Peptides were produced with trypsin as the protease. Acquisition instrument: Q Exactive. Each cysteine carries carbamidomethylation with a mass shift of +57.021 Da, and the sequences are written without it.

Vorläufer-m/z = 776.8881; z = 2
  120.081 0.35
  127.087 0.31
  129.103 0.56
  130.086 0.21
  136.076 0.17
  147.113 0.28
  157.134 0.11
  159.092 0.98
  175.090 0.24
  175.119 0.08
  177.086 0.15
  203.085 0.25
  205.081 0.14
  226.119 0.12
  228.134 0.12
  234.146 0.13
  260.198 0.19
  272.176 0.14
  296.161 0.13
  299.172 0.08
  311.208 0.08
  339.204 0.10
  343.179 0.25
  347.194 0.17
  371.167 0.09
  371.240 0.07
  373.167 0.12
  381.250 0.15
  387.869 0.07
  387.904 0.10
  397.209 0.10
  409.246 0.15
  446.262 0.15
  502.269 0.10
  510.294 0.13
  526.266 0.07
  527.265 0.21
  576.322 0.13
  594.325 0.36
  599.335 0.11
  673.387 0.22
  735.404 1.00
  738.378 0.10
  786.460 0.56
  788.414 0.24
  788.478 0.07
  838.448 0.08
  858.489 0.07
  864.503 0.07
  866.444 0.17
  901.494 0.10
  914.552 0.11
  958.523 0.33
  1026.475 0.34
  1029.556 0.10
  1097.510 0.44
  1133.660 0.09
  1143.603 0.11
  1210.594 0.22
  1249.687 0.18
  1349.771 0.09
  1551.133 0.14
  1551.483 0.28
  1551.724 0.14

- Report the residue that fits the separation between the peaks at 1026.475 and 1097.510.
  Gap: 71.035 | Match: alanine (A) | Residue mass: 71.037

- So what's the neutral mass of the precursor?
  A neutral mass of 1551.762 Da follows from (m/z − 1.00728) × 2.

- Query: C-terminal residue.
  K, that is, lysine.

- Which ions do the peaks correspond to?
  {"147.113": "y1 +K", "234.146": "y2 +S", "397.209": "y3 +Y", "510.294": "y4 +L", "735.404": "y7 +PGA", "866.444": "y8 +M", "1026.475": "y9 +C", "1097.510": "y10 +A", "1210.594": "y11 +L", "343.179": "b3 +GVW", "130.086": "y1-NH3", "129.103": "a2", "226.119": "internal PGA", "339.204": "internal PGAL", "502.269": "internal PGALY", "136.076": "imm. Y", "159.092": "imm. W"}

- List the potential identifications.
  GVWLACMPGALYSK
Reliability: 99%

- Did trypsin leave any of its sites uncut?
  Count: 0.